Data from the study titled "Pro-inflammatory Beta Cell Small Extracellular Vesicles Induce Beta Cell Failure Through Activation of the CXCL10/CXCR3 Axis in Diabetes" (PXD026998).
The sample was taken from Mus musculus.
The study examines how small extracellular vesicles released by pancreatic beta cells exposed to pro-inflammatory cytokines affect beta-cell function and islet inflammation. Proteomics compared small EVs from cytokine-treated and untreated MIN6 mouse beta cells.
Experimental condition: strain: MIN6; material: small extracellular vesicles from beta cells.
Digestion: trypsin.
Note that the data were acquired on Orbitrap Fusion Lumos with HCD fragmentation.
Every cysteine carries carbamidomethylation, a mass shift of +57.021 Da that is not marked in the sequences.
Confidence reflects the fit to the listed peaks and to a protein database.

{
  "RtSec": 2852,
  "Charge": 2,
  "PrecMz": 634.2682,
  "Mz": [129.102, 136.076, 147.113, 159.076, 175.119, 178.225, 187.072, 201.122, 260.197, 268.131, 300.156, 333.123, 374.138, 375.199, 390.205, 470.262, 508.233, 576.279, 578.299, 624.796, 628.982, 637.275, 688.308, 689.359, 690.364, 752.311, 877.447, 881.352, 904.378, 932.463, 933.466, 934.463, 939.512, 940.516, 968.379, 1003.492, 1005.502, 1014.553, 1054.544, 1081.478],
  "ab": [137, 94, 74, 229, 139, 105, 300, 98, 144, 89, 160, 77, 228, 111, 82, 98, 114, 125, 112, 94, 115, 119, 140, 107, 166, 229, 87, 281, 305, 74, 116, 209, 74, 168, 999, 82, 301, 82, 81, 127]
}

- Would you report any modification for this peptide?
  Yes, it has oxidation on M9.

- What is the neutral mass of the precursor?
  1266.522 Da [(m/z − 1.00728) × 2].

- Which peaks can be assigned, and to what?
  175.119 -> y1; 508.233 -> y3; 637.275 -> y4; 752.311 -> y5; 881.352 -> y6; 968.379 -> y7; 1081.478 -> y8; 187.072 -> b2; 300.156 -> b3; 688.308 -> y5-64; 904.378 -> y7-64; 159.076 -> a2; 201.122 -> int LS

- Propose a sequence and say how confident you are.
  {"DALSEDEWM(ox)R": "99%"}
Probably co-isolated: CTAGWLADGSAR (2+, m/z 632.79): 333.123 -> b3; 576.279 -> y6; 689.359 -> y7; 932.463 -> y9; 1003.492 -> y10